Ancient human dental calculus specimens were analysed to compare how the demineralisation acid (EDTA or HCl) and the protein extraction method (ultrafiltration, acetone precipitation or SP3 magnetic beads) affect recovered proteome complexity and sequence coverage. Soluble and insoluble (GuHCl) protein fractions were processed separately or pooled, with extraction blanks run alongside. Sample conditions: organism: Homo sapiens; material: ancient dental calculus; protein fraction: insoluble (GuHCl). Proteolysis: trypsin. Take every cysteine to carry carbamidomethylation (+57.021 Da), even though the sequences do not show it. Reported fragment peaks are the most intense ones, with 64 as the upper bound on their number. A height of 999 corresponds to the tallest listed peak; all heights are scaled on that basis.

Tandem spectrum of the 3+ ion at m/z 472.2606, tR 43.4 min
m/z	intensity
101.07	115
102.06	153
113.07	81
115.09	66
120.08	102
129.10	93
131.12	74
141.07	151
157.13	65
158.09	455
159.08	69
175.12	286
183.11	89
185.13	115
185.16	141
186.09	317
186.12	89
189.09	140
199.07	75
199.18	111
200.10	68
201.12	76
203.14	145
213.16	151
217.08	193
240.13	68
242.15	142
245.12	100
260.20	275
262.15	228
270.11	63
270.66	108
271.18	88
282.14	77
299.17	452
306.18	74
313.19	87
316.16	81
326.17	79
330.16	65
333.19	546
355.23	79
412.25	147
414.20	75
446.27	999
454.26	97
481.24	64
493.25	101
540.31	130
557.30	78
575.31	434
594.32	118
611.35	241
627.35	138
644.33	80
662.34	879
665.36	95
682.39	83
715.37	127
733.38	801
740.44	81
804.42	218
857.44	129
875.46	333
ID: NALLQAAASELASR
Probability correct: 99%
Molecular formula: C59H103N19O21; Monoisotopic mass: 1413.7576 Da; Error: +1.7 ppm; Share of listed intensity explained: 80%; Bond coverage: 12 of 13; Residues whose order the peaks leave open: N1-A2
Fragment assignments: y1 175.12 | y2 262.15 | y3 333.19 | y4 446.27 | y5 575.31 | y6 662.34 | y7 733.38 | y8 804.42 | y9 875.46 | b2 186.09 | b3 299.17 | b4 412.25 | b5 540.31 | b6 611.35 | b7 682.39 | y2-NH3 245.12 | y3-NH3 316.16 | y5-H2O 557.30 | y6-H2O 644.33 | y7-H2O 715.37 | y9-H2O 857.44 | y10-H2O^2 493.25 | b3-NH3 282.14 | b6-NH3 594.32 | b7-NH3 665.36 | a2 158.09 | a3 271.18 | internal-AS-H2O 141.07 | internal-AL-CO 157.13 | internal-AS 159.08 | internal-AL 185.13 | internal-SE-CO 189.09 | internal-SE-H2O 199.07 | internal-QA 200.10 | internal-SE 217.08 | internal-LQ 242.15 | internal-LQA 313.19 | internal-SEL 330.16 | internal-LLQ 355.23 | imm. Q 101.07 | imm. E 102.06